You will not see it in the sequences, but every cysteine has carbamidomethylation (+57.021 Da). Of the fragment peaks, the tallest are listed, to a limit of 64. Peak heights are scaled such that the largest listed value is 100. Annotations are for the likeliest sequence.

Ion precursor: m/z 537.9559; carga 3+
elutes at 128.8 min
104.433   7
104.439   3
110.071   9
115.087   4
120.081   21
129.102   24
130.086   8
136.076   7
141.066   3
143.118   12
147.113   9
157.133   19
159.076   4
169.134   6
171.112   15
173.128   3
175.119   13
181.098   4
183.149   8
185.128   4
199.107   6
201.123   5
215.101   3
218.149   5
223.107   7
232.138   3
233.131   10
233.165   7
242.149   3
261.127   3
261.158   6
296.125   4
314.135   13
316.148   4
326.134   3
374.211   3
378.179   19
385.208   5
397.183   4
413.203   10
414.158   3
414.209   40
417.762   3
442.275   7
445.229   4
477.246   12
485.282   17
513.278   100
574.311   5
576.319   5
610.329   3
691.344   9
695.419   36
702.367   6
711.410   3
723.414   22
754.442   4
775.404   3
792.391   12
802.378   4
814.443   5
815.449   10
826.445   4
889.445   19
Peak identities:
147.11  y1
218.15  y2
378.18  y3
477.25  y4
576.32  y5
691.34  y6
792.39  y7
889.45  y8
445.23  y8^2+
414.21  b4
513.28  b5
610.33  b6
723.41  b7
129.10  y1-H2O
130.09  y1-NH3
201.12  y2-NH3
397.18  b4-NH3
485.28  a5
695.42  a7
171.11  int. PT-CO
181.10  int. PT-H2O
199.11  int. PT
215.10  int. DV
296.13  int. PTD-H2O
314.14  int. PTD
316.15  int. TDV
413.20  int. PTDV
ID: RGAEVPIPTDVVCAK, probability 0.99
PTMs: only the fixed ones
Chemical formula: C69H118N20O22S
Monoisotopic mass: 1610.8450 Da
Precursor mass error: +0.5 ppm
Matched intensity: 64%
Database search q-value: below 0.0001
Neutral mass: 1610.846 Da
Residues the ladder does not order: R1-E4

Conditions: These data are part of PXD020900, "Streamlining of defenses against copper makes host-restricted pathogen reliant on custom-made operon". The analysed material came from Bordetella bronchiseptica. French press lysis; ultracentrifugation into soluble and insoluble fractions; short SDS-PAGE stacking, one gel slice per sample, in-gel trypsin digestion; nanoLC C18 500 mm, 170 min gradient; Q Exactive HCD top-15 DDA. The proteins had been digested by trypsin. Instrument of acquisition: Q Exactive.